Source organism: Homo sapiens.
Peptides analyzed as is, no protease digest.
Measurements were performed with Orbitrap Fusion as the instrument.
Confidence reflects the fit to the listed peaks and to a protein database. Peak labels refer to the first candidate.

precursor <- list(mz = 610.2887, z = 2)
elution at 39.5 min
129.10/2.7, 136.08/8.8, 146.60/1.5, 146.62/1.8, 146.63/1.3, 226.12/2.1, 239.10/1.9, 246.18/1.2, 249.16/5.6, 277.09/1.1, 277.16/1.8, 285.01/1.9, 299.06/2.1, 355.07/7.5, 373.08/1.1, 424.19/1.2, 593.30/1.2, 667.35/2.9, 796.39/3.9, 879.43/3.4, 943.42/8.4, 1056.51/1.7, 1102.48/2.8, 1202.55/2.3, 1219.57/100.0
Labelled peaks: 1219.57 [parent], 136.08 [imm. Y], 943.42 [y8], 249.16 [a2], 796.39 [y7], 879.43 [y8-CH4SO], 667.35 [y6], 1102.48 [b9], 277.16 [b2], 1056.51 [y9], 424.19 [b3], 246.18 [y2]
Potential peptides:
#1 YLM[+15.9949]EGSYNKV (prob. 99%)
PTMs: oxidation on M3 | Chemical formula: C54H82N12O18S | Share of listed intensity explained: 83% | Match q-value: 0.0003 | Organism: Homo sapiens | Order taken from the database: G5-N8